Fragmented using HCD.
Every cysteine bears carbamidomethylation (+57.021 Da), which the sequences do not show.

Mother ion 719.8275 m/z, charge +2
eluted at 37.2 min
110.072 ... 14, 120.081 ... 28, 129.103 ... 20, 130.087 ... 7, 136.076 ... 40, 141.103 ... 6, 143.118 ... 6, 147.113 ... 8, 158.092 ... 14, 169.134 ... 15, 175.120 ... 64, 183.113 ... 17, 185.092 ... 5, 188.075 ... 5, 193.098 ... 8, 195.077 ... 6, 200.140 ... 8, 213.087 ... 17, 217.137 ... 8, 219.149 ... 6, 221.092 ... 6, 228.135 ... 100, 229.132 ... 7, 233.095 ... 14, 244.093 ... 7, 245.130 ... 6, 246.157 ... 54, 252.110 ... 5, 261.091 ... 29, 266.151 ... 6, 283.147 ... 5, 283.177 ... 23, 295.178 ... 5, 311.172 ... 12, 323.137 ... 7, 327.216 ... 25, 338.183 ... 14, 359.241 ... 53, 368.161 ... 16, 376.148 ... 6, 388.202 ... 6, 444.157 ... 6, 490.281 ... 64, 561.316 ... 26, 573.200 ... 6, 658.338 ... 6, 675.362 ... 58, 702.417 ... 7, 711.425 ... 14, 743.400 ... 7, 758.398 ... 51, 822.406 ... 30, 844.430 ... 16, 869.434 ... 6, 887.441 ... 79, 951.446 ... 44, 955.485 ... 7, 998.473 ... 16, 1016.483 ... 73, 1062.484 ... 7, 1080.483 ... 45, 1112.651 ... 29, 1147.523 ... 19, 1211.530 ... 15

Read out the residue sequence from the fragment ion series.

For the precursor at m/z 719.8275 in charge state 2+, the neutral mass is 1437.640 Da.

We read the y series from the C-terminus, starting from water plus a proton (19.018):
y1 175.120: +156.102 = R
y2 246.157: +71.037 = A
y3 359.241: +113.084 = L/I
y4 490.281: +131.040 = M
y5 561.316: +71.035 = A
y6 675.362: +114.046 = N
y7 822.406: +147.044 = M(+15.99)
y8 951.446: +129.040 = E
y9 1080.483: +129.037 = E
y10 1211.530: +131.047 = M
What is left from the last y ion to MH+: 227.12 = maybe L/I + N, or Q + V; order not shown

These steps get as far as <gap 227.12>MEEM[+15.9949]NAMLAR, leaving the gaps open. Read L as L or I.

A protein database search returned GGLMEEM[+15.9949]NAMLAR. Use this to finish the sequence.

GGL weighs 227.127, for the gap of 227.12.
Its calculated mass is 1437.641 Da, and the precursor gives 1437.640.

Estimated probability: 99%
What each peak is: 158.092 y1-NH3, 175.120 y1, 200.140 a3, 217.137 int LM-CO, 228.135 b3, 229.132 y2-NH3, 233.095 int ME-CO, 245.130 int LM, 246.157 y2, 261.091 int ME, 338.183 y6 2+, 359.241 y3, 490.281 y4, 561.316 y5, 658.338 y6-NH3, 675.362 y6, 758.398 y7-CH4SO, 822.406 y7, 887.441 y8-CH4SO, 951.446 y8, 1016.483 y9-CH4SO, 1080.483 y9, 1147.523 y10-CH4SO, 1211.530 y10